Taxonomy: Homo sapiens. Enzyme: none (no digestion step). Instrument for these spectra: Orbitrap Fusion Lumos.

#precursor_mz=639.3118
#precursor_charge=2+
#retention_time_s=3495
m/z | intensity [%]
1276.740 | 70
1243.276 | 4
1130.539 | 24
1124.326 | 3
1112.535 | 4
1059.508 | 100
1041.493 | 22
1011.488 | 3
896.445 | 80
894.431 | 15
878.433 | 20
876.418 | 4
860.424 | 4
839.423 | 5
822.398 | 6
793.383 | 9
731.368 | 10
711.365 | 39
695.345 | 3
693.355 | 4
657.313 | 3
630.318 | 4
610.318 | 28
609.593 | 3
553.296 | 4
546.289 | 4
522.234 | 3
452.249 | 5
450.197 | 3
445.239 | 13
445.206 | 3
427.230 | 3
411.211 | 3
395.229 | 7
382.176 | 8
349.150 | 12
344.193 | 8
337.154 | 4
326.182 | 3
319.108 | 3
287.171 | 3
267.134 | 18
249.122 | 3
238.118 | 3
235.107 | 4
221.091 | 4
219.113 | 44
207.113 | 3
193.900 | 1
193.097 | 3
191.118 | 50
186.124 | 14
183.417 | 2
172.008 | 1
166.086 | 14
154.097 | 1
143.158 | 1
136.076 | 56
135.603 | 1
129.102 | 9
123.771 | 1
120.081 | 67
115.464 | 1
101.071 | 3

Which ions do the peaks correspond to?
101.07 immonium Q | 120.08 immonium F | 136.08 immonium Y | 166.09 y1 | 186.12 GK internal | 191.12 a2 | 193.10 YG-CO internal | 207.11 AY-CO internal | 219.11 b2 | 221.09 YG internal | 235.11 AY internal | 249.12 y2-H2O | 267.13 y2 | 287.17 TGK internal | 344.19 GTGK internal | 349.15 YGQ internal | 382.18 b3 | 395.23 y3 | 411.21 y8-H2O^2 | 450.20 YGQT internal | 452.25 y4 | 553.30 y5 | 610.32 y6 | 693.36 y7-H2O | 711.37 y7 | 822.40 y8-NH3 | 839.42 y8 | 878.43 y9-H2O | 896.45 y9 | 1011.49 b10 | 1041.49 y10-H2O | 1059.51 y10 | 1112.54 b11 | 1130.54 y11

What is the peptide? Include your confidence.
FAYGQTGTGKTF, probability 99%

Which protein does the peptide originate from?
Kinesin-like protein KIF3A (KIF3A, Q9Y496), residues 97 to 108; it is shared, with other genes numbering 1.